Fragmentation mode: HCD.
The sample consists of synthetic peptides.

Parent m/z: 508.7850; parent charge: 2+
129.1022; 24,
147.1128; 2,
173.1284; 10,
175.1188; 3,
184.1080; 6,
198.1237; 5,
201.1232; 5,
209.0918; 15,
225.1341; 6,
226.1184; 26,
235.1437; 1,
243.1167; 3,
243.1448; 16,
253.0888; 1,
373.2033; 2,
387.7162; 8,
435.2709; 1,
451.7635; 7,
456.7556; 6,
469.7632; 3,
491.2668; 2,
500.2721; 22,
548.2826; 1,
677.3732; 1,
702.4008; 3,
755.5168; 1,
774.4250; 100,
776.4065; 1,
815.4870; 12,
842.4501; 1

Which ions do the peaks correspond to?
{"y6": 774.4250, "b2-NH3": 226.1184, "precursor-NH3 2+": 500.2721, "b2": 243.1448, "y6 2+": 387.7162, "y7 2+": 451.7635, "b2-H2O": 225.1341, "y1": 175.1188, "y5": 677.3732, "b7": 842.4501, "y3": 435.2709}

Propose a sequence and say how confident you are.
1) NKPNQFIR (99%)

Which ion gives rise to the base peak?
m/z 774.4250 represents y6, namely the last 6 residues (PNQFIR), charge 1+.

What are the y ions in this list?
y1, y3, y5, y6 and y7.